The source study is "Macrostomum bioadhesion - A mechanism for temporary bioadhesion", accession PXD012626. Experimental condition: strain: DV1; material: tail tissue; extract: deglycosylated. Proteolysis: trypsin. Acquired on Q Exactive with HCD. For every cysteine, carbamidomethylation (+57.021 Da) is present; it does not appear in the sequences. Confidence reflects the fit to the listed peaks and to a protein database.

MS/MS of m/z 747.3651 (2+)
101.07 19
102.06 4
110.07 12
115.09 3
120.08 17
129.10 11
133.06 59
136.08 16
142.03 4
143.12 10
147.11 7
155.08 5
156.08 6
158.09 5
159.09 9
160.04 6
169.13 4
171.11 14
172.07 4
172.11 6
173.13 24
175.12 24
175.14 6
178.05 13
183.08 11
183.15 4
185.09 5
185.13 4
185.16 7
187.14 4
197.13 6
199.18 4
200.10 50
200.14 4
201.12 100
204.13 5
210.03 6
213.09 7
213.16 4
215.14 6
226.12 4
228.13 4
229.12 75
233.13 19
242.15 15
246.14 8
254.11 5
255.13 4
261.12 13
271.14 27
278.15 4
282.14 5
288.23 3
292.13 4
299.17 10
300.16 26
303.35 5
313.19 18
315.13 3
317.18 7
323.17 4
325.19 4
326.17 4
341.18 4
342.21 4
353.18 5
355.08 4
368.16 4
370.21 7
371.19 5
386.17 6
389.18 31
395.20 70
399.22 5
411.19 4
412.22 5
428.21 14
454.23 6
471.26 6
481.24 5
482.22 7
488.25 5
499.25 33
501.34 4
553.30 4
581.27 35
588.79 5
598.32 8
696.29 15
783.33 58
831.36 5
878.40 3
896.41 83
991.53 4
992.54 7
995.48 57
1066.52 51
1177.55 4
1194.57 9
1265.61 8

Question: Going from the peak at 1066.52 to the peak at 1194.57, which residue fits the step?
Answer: Observed difference: 128.05. Matching residue: glutamine (Q). Residue mass: 128.06.

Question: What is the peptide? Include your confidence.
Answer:
1. DIAQAVISDADGYR | 99%

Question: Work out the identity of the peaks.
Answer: 101.07: imm Q | 136.08: imm Y | 143.12: internal-AV-CO | 158.09: y1-NH3+ | 171.11: internal-AV | 172.11: internal-AQ-CO | 175.12: y1+ | 185.13: internal-IA | 185.16: internal-VI-CO | 200.10: internal-AQ | 201.12: a2+ | 213.16: internal-VI | 229.12: b2+ | 271.14: internal-AQA | 282.14: b3-H2O+ | 299.17: internal-QAV | 300.16: b3+ | 313.19: internal-IAQ | 370.21: internal-AQAV | 395.20: y3+ | 411.19: b4-NH3+ | 428.21: b4+ | 471.26: a5+ | 481.24: b5-H2O+ | 482.22: b5-NH3+ | 499.25: b5+ | 581.27: y5+ | 588.79: y11-H2O++ | 598.32: b6+ | 696.29: y6+ | 783.33: y7+ | 878.40: y8-H2O+ | 896.41: y8+ | 995.48: y9+ | 1066.52: y10+ | 1177.55: y11-NH3+ | 1194.57: y11+ | 1265.61: y12+

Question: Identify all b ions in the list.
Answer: b2, b3, b4, b5 and b6.